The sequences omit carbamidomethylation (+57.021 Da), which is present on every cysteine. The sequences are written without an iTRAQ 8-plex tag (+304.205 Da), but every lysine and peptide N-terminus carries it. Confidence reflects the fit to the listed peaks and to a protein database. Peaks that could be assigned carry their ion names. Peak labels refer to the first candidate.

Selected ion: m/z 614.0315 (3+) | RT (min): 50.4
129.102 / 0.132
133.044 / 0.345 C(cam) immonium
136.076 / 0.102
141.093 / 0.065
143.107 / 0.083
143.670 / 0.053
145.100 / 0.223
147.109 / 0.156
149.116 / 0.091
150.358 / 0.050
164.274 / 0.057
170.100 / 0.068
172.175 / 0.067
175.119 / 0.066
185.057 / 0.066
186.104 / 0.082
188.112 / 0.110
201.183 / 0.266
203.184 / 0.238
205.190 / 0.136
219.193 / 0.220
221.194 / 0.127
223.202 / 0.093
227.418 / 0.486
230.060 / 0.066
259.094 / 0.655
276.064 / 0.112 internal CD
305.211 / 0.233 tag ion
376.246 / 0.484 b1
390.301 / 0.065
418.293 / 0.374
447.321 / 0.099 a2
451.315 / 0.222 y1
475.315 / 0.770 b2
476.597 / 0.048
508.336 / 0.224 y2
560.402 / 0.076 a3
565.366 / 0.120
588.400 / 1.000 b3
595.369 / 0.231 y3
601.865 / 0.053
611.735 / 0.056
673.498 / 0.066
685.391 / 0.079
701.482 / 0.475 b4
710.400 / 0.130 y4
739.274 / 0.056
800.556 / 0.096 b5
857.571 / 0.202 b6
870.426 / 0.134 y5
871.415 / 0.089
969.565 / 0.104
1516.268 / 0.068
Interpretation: AVLLVGLCDSGK
Conf.: 99%
Monoisotopic mass: 1839.0749 Da; Mass error: -1.2 ppm; Cleavages seen: 11 of 11; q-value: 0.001; Measured neutral mass: 1839.073 Da

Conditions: Organism of origin: Capra hircus. Sample conditions: strain: Anhui white goat; material: ovary; itraq mix: prepubertal and pubertal ovaries. Proteolysis: trypsin. Measurements were performed with Q Exactive HF as the instrument.